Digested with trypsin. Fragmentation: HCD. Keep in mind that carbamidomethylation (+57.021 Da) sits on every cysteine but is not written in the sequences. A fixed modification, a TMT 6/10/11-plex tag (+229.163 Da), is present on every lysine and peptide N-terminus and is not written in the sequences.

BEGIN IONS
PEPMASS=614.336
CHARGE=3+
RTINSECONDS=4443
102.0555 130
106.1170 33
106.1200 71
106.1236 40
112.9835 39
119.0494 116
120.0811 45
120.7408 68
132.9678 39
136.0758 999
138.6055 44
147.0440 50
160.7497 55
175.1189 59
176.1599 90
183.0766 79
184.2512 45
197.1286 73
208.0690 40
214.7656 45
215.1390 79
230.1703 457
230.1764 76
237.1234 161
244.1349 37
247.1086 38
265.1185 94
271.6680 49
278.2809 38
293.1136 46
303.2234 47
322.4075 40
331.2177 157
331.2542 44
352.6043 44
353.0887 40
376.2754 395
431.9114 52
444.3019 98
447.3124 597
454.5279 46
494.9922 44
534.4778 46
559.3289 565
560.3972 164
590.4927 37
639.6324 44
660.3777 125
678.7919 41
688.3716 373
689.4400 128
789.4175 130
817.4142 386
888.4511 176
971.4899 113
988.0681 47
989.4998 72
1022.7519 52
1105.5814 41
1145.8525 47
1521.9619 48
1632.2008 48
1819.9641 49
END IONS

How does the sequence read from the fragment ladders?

The neutral mass of the precursor (m/z 614.336, 3+) is 1839.986 Da.

y ions read from the C-terminal end; the starting point is water plus a proton (19.018):
y1 376.2754: +357.2576 = K(+229.16)
y2 447.3124: +71.0370 = A
y3 560.3972: +113.0848 = L/I
y4 689.4400: +129.0428 = E
Subtracting the last y ion from MH+: 1151.55 = a gap, left open

In the b series, reading runs from the N-terminus and begins at a proton (1.007):
b1 331.2177: +330.2104 = T with the terminal +229.16
b2 444.3019: +113.0842 = L/I
b3 559.3289: +115.0270 = D
b4 688.3716: +129.0427 = E
b5 817.4142: +129.0426 = E
b6 888.4511: +71.0369 = A
b7 989.4998: +101.0487 = T

From b 989.4998, y 689.4400 and the neutral mass: 163.06 = Y

Match = TLDEEATYEIAK, mass (calc.) = 1839.987 Da. The steps do not tell L from I, so the letters chosen there are not shown by the ladders.

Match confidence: firm, 99%
Peaks accounted for:
ion	m/z
y1	376.2754
y2	447.3124
y3	560.3972
y4	689.4400
b1	331.2177
b2	444.3019
b3	559.3289
b4	688.3716
b5	817.4142
b6	888.4511
b7	989.4998
b7-H2O	971.4899
a1	303.2234
a4	660.3777
a5	789.4175
internal TY-CO	237.1234
internal TY-H2O	247.1086
internal TY	265.1185
internal YE	293.1136
imm E	102.0555
imm Y	136.0758
whole tag	230.1703